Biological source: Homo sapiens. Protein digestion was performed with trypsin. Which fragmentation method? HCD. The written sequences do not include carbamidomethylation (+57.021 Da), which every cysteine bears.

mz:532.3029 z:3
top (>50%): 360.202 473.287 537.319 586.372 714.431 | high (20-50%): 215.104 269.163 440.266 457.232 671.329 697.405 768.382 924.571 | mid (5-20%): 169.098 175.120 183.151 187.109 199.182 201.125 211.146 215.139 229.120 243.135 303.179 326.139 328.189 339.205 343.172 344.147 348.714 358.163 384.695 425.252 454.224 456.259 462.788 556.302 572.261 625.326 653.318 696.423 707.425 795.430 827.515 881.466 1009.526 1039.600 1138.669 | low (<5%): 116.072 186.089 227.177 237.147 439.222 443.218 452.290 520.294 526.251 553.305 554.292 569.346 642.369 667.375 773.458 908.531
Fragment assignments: 175.120 -> y(1) +R, 303.179 -> y(2) +Q, 360.202 -> y(3) +G, 473.287 -> y(4) +L, 237.147 -> y(4)++, 586.372 -> y(5) +L, 714.431 -> y(6) +Q, 827.515 -> y(7) +L, 924.571 -> y(8) +P, 462.788 -> y(8)++, 1039.600 -> y(9) +D, 1138.669 -> y(10) +V, 215.104 -> b(2) +VD, 328.189 -> b(3) +I, 457.232 -> b(4) +E, 556.302 -> b(5) +V, 671.329 -> b(6) +D, 768.382 -> b(7) +P, 881.466 -> b(8) +L, 1009.526 -> b(9) +Q, 343.172 -> y(3)-NH3, 456.259 -> y(4)-NH3, 569.346 -> y(5)-NH3, 697.405 -> y(6)-NH3, 439.222 -> b(4)-H2O, 653.318 -> b(6)-H2O, 187.109 -> a(2), 183.151 -> int PL-CO, 186.089 -> int GQ, 199.182 -> int LL-CO, 201.125 -> int DI-CO, 211.146 -> int PL, 215.139 -> int IE-CO, 227.177 -> int LL, 229.120 -> int DI, 243.135 -> int IE, 326.139 -> int EVD-H2O, 339.205 -> int PLQ, 344.147 -> int EVD, 358.163 -> int DIE, 452.290 -> int PLQL
Peptide call: VDIEVDPLQLLGQR - high, 99%
Mods: none; Elemental formula: C70H119N19O23; Intensity explained: 78%; Cleavages seen: 12 of 13; Source protein: Protein FAM78B (FAM78B, Q5VT40); Position in protein: 195-208